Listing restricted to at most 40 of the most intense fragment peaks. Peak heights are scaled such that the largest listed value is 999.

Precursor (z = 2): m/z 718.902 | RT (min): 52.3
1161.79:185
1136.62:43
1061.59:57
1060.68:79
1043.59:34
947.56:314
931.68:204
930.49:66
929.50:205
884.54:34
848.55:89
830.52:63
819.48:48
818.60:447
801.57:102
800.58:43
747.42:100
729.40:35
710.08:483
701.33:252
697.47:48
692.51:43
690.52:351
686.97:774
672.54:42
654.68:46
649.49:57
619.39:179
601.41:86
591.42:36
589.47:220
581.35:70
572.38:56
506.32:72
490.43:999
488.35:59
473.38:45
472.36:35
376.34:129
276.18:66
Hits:
  FQTEIQTVNK[TMT6plex] (firm)
Chemical formula: C61[13C]4H106N15[15N]O20
Calculated monoisotopic mass: 1435.7874 Da
Matched intensity: 77%
Backbone bonds with an ion: 8 of 9
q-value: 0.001
Protein match: Aspartate--tRNA ligase, cytoplasmic (DARS1, P14868)
Protein positions: 321-330
Species: Homo sapiens
Precursor neutral mass: 1435.789 Da
Stretches of unproven order: F1-Q2
Ion assignments: 376.34 y1 | 490.43 y2 | 589.47 y3 | 690.52 y4 | 818.60 y5 | 931.68 y6 | 1060.68 y7 | 1161.79 y8 | 581.35 y8++ | 276.18 b2 | 506.32 b4 | 619.39 b5 | 747.42 b6 | 848.55 b7 | 947.56 b8 | 1061.59 b9 | 472.36 y2-H2O | 473.38 y2-NH3 | 672.54 y4-H2O | 800.58 y5-H2O | 801.57 y5-NH3 | 488.35 b4-H2O | 601.41 b5-H2O | 729.40 b6-H2O | 830.52 b7-H2O | 929.50 b8-H2O | 591.42 a5 | 710.08 parent-H2O++ | 819.48 y5 13C

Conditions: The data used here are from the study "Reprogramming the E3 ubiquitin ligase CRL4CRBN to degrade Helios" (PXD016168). Sample species: Homo sapiens. The sample: run type: fraction series; strain: Jurkat; material: cells; health: T-cell acute lymphoblastic leukemia cell line; time: 4 hours; tmt channels: vehicle (DMSO) x3, ALV1 1 µM, ALV2 1 µM; fraction: 19. The digesting enzyme was trypsin. Note that the data were acquired on Orbitrap Fusion Lumos with CID fragmentation. The fragment scans are low resolution (about ±0.5 m/z).